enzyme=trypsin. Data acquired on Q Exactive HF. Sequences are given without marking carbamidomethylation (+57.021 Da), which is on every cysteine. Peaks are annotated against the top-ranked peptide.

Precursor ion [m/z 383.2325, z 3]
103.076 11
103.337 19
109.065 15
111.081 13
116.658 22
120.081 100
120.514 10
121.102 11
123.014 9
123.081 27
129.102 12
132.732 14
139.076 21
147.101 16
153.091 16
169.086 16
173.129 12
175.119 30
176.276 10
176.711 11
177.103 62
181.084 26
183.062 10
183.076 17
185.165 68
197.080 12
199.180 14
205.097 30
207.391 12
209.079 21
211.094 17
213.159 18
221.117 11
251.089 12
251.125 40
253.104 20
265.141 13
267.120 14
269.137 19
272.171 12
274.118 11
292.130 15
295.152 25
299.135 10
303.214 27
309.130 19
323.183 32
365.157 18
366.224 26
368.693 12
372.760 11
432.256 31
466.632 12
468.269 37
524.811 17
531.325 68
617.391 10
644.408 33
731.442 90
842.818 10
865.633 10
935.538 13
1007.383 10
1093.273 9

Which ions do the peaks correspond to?
175.12 → y(1)
303.21 → y(2)
432.26 → y(3)
531.33 → y(4)
644.41 → y(5)
731.44 → y(6)
366.22 → y(6)++
935.54 → y(8)
468.27 → y(8)++
524.81 → y(9)++
213.16 → b(2)
185.17 → a(2)
274.12 → internal-GFS-H2O
292.13 → internal-GFS
120.08 → imm. F

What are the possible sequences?
VLGFSLVEKR
Estimated probability: 0.99
Lower-ranked matches: n/a

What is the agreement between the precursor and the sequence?
The m/z should be 383.2326 in theory, so the error is -0.4 ppm.